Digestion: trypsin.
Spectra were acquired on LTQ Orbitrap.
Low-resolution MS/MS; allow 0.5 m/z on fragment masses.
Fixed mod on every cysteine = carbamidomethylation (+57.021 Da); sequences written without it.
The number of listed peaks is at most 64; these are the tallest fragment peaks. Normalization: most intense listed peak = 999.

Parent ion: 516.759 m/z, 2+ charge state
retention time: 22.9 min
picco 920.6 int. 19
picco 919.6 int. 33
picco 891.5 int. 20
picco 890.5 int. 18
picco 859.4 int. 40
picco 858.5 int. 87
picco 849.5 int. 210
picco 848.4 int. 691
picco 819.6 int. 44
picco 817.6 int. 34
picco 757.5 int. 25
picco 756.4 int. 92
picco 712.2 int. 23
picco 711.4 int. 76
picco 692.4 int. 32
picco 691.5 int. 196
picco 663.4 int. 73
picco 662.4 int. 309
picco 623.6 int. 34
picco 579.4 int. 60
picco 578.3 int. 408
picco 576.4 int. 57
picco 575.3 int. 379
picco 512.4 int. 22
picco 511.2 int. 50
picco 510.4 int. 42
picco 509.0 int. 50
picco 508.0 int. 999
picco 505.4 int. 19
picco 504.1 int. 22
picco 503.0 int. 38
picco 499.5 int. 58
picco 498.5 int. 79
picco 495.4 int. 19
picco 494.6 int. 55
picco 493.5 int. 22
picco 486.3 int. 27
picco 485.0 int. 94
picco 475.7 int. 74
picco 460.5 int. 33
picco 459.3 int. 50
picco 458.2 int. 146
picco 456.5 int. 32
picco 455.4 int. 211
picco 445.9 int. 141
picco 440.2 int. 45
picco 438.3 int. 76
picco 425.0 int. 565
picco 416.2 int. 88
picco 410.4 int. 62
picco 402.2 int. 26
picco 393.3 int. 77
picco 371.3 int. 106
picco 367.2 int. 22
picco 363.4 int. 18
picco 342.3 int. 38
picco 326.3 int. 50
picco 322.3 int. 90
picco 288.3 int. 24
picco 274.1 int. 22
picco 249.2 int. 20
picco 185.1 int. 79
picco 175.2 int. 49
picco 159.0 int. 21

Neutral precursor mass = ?
Evaluating 2 × (m/z − 1.00728) gives 1031.503 Da.

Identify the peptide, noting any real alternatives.
IAWSPDTSR (confident)

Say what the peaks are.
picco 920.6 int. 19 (y8 M+1)
picco 919.6 int. 33 (y8)
picco 891.5 int. 20 (unknown)
picco 890.5 int. 18 (unknown)
picco 859.4 int. 40 (b8 M+1)
picco 858.5 int. 87 (b8)
picco 849.5 int. 210 (y7 M+1)
picco 848.4 int. 691 (y7)
picco 819.6 int. 44 (unknown)
picco 817.6 int. 34 (unknown)
picco 757.5 int. 25 (unknown)
picco 756.4 int. 92 (unknown)
picco 712.2 int. 23 (unknown)
picco 711.4 int. 76 (unknown)
picco 692.4 int. 32 (unknown)
picco 691.5 int. 196 (unknown)
picco 663.4 int. 73 (y6 M+1)
picco 662.4 int. 309 (y6)
picco 623.6 int. 34 (unknown)
picco 579.4 int. 60 (unknown)
picco 578.3 int. 408 (unknown)
picco 576.4 int. 57 (y5 M+1)
picco 575.3 int. 379 (y5)
picco 512.4 int. 22 (unknown)
picco 511.2 int. 50 (unknown)
picco 510.4 int. 42 (unknown)
picco 509.0 int. 50 (unknown)
picco 508.0 int. 999 (parent-H2O++)
picco 505.4 int. 19 (unknown)
picco 504.1 int. 22 (unknown)
picco 503.0 int. 38 (unknown)
picco 499.5 int. 58 (unknown)
picco 498.5 int. 79 (unknown)
picco 495.4 int. 19 (unknown)
picco 494.6 int. 55 (unknown)
picco 493.5 int. 22 (unknown)
picco 486.3 int. 27 (unknown)
picco 485.0 int. 94 (unknown)
picco 475.7 int. 74 (unknown)
picco 460.5 int. 33 (unknown)
picco 459.3 int. 50 (b4 M+1)
picco 458.2 int. 146 (b4)
picco 456.5 int. 32 (unknown)
picco 455.4 int. 211 (unknown)
picco 445.9 int. 141 (unknown)
picco 440.2 int. 45 (unknown)
picco 438.3 int. 76 (unknown)
picco 425.0 int. 565 (y7++)
picco 416.2 int. 88 (unknown)
picco 410.4 int. 62 (unknown)
picco 402.2 int. 26 (unknown)
picco 393.3 int. 77 (unknown)
picco 371.3 int. 106 (b3)
picco 367.2 int. 22 (unknown)
picco 363.4 int. 18 (unknown)
picco 342.3 int. 38 (unknown)
picco 326.3 int. 50 (unknown)
picco 322.3 int. 90 (unknown)
picco 288.3 int. 24 (unknown)
picco 274.1 int. 22 (unknown)
picco 249.2 int. 20 (unknown)
picco 185.1 int. 79 (b2)
picco 175.2 int. 49 (y1)
picco 159.0 int. 21 (immonium W)

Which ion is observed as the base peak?
That's parent-H2O++ at m/z 508.0, in other words the whole peptide after loss of water.